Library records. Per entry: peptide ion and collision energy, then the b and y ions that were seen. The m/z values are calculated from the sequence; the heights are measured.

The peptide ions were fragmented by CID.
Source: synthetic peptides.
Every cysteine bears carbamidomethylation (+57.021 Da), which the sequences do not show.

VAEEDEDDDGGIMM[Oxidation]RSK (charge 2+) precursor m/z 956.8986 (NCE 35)
537.281	42	y4+
544.225	125	b5+
668.322	166	y5+
673.268	83	b6+
685.290	125	y12++
742.803	166	y13++
788.294	208	b7+
807.325	250	y14++
838.427	42	y7+
840.330	83	b15++
871.846	208	y15++
895.449	999	y8+
903.321	250	b8+
907.364	83	y16++
1010.476	458	y9+
1018.348	500	b9+
1125.503	375	y10+
1240.530	125	y11+
1245.475	83	b12+
1369.572	166	y12+
1484.599	42	y13+

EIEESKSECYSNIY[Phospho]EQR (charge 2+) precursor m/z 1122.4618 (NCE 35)
372.177	20	b3+
432.220	170	y3+
501.219	30	b4+
576.740	20	y8++
588.251	40	b5+
656.755	30	y9++
675.250	759	y4+
716.346	70	b6+
721.276	40	y10++
764.792	20	y11++
785.341	90	b13++
788.334	240	y5+
803.378	80	b7+
828.840	160	y12++
872.356	999	y13++
902.377	330	y6+
932.421	170	b8+
936.877	300	y14++
971.377	70	b15++
989.409	729	y7+
1001.398	240	y15++
1035.406	20	b16++
1057.940	809	y16++
1092.451	90	b9+
1152.472	320	y8+
1255.515	130	b10+
1312.503	330	y9+
1342.547	40	b11+
1441.545	200	y10+
1456.590	30	b12+
1528.577	779	y11+
1569.674	150	b13+
1656.672	50	y12+
1743.704	30	y13+
1812.703	30	b14+
1941.746	40	b15+

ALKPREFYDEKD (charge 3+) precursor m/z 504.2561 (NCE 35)
157.115	70	b3++
185.128	60	b2+
262.140	50	y2+
283.692	40	b5++
313.223	10	b3+
348.214	20	b6++
391.182	420	y3+
410.276	20	b4+
421.748	20	b7++
473.195	20	y7++
551.246	30	y8++
560.793	969	b9++
599.772	849	y9++
625.314	539	b10++
663.820	999	y10++
669.273	30	y5+
689.362	280	b11++
720.362	60	y11++
1120.579	20	b9+

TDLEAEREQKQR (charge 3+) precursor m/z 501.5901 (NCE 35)
217.082	70	b2+
280.169	20	y4++
303.178	10	y2+
330.166	30	b3+
422.741	100	y6++
431.272	30	y3+
459.209	40	b4+
487.262	90	y7++
522.781	440	y8++
559.331	10	y4+
587.302	320	y9++
643.844	999	y10++
688.374	80	y5+
701.358	180	y11++
944.432	10	b8+